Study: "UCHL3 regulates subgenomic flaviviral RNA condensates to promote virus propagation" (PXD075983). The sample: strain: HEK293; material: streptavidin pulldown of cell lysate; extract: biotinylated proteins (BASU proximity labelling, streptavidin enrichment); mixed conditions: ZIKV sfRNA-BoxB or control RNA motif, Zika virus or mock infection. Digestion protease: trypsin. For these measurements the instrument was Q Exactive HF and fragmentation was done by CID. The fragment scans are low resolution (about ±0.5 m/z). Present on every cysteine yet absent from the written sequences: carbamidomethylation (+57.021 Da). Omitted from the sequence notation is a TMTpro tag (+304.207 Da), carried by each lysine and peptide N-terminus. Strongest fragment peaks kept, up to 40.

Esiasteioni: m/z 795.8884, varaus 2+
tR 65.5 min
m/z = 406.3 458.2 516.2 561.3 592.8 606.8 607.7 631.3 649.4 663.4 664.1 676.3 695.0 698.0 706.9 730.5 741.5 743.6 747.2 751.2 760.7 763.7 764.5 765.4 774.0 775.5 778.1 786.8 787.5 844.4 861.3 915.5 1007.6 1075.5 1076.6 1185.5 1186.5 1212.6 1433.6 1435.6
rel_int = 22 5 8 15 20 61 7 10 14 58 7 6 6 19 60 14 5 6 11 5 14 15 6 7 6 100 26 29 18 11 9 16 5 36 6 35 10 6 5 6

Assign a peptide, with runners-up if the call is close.
TPGAVNACHLSC (99%)

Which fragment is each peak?
516.2 -> y4, 676.3 -> y5, 747.2 -> y6, 861.3 -> y7, 1185.5 -> y11, 406.3 -> b1, 631.3 -> b4, 730.5 -> b5, 844.4 -> b6, 915.5 -> b7, 1075.5 -> b8, 1212.6 -> b9, 606.8 -> b9²⁺, 663.4 -> b10²⁺, 706.9 -> b11²⁺, 698.0 -> b11-H2O²⁺, 786.8 -> precursor-H2O²⁺, 1076.6 -> b8+i, 1186.5 -> y11+i

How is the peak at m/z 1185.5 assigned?
m/z 1185.5 is assigned as y11, that is, the last 11 residues (PGAVNACHLSC), charge 1+.

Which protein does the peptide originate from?
Lysozyme C (LYZ, P61626), residues 88 to 99.

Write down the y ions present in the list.
y4, y5, y6, y7 and y11.

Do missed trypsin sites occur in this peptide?
No, none.